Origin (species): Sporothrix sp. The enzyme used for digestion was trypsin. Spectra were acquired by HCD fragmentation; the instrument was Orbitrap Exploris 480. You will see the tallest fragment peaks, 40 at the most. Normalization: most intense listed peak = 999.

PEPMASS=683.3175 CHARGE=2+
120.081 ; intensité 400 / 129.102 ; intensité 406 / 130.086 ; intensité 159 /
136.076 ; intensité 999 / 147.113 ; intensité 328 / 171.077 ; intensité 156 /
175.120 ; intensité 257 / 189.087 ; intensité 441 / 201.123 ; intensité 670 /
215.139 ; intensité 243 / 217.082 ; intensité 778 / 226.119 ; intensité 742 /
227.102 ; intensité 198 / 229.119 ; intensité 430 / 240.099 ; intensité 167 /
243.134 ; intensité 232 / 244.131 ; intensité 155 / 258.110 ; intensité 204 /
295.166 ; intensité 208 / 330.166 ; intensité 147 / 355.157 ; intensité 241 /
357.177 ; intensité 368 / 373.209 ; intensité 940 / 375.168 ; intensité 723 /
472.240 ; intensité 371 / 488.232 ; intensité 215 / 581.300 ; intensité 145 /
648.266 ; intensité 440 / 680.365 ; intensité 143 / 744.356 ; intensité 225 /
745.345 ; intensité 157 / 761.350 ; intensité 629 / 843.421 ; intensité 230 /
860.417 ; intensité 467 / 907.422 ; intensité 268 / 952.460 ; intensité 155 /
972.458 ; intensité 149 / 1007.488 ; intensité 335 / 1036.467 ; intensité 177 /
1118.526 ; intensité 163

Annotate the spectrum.
Y immonium 136.08
b2+ 217.08
a2+ 189.09
y1-H2O+ 129.10
y1+ 147.11
y7+ 907.42
y7-CH4SO+ 843.42
y6+ 744.36
y8+ 1036.47
y1-NH3+ 130.09
b3+ 330.17
y5+ 581.30
y6-CH4SO+ 680.37

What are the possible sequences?
SELEYYSM(+15.99)LSK - firm, 99%
Apparently also in the isolation window: VEQFVLC(+57.02)DPEK/2 at m/z 682.33, with b2+ 229.12, b3+ 357.18, y3+ 373.21, y5+ 648.27, y6+ 761.35, y7+ 860.42, y8+ 1007.49